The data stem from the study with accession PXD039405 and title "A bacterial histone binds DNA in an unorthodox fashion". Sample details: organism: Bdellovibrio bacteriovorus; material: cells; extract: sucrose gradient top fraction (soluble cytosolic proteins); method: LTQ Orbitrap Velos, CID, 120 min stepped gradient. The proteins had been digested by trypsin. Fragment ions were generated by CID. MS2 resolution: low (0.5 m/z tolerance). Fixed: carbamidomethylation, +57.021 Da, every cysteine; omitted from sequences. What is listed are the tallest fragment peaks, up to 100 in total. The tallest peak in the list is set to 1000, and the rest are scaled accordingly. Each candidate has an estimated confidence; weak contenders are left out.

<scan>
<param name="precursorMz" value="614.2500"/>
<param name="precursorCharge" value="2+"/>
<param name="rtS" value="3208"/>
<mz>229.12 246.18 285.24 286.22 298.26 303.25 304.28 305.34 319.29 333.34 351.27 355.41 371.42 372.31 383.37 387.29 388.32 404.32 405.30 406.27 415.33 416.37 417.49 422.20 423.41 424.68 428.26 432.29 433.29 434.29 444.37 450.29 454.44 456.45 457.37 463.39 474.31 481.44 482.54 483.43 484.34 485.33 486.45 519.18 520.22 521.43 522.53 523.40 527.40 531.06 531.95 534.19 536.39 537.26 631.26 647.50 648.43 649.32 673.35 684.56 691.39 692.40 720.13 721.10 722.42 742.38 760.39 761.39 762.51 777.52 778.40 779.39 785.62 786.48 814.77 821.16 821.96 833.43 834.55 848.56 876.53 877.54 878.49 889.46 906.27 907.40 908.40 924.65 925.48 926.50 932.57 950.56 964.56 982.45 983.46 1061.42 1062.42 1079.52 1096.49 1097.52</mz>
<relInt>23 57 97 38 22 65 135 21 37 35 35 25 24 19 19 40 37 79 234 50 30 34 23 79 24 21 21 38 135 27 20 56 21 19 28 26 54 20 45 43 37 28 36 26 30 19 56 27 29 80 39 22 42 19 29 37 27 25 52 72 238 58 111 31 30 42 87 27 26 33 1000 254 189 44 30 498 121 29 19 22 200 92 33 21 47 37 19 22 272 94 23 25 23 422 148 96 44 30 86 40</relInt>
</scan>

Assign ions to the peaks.
b2-NH3 = 229.12; b2 = 246.18; b3-H2O = 285.24; b3 = 303.25; y2 = 304.28; b4-H2O = 432.29; y3 = 433.29; y3 iso1 = 434.29; b4 = 450.29; b5-H2O = 519.18; b5-NH3 = 520.22; b5 = 537.26; y5-H2O = 673.35; y5 = 691.39; y5 iso1 = 692.40; y6-H2O = 760.39; y6 = 778.40; y6 iso1 = 779.39; y7 = 925.48; y7 iso1 = 926.50; y8-H2O = 964.56; y8 = 982.45; y8 iso1 = 983.46; y9-NH3 = 1079.52; y9 = 1096.49; y9 iso1 = 1097.52

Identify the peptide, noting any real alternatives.
MNGFSEEEER - near certain

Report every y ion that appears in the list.
y2, y3, y5, y6, y7, y8 and y9.

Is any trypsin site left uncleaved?
None present.

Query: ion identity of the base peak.
It is y6 at m/z 778.40: the last 6 residues (SEEEER), charge 1+.

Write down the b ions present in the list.
b2, b3, b4 and b5.